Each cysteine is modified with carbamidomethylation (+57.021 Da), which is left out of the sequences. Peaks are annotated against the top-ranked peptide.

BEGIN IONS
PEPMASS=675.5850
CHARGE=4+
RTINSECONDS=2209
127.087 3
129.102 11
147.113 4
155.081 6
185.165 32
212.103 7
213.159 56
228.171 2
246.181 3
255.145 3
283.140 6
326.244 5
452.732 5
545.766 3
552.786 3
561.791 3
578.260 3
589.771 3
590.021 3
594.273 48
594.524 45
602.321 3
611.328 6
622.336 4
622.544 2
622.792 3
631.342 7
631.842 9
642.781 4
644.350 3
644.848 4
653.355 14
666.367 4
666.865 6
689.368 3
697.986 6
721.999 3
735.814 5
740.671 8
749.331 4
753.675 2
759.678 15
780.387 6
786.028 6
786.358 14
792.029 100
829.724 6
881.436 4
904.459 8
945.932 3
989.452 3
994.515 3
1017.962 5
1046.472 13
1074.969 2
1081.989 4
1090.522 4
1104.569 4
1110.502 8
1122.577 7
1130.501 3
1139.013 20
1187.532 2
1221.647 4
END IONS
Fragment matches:
- int. PG-CO, 127.09
- y1-H2O, 129.10
- y1, 147.11
- int. PG, 155.08
- a2, 185.17
- int. PGG, 212.10
- b2, 213.16
- int. PGGA, 283.14
- b3, 326.24
- y10^2, 452.73
- y12^2, 545.77
- y26^4, 594.27
- y26^4 iso1, 594.52
- y27^4, 622.54
- y27^4 iso1, 622.79
- y7, 689.37
- y22^3, 697.99
- y24^3, 740.67
- y25^3, 759.68
- y26^3, 792.03
- y27^3, 829.72
- y10, 904.46
- y19^2, 945.93
- y20^2, 989.45
- y21^2, 1017.96
- y22^2, 1046.47
- y23^2, 1081.99
- y12, 1090.52
- y24^2, 1110.50
- y25-NH3^2, 1130.50
- y25^2, 1139.01
- y26^2, 1187.53
Interpretation: IVIPGGAGGSGSRNEQEGEGGTGQRGSGK - 0.90
Mods: none
Chemical formula: C107H179N39O43
Precursor error: +3.3 ppm
Explained intensity: 75%
Cleavages seen: 13 of 28
Residues whose order the peaks leave open: I1-V2, G11-E17, G18-E19, G20-T22, G23-G28

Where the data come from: Organism(s): Trichoplusia ni. The proteins underwent trypsin digestion. Precursors were fragmented using HCD; instrument: Orbitrap Exploris 480.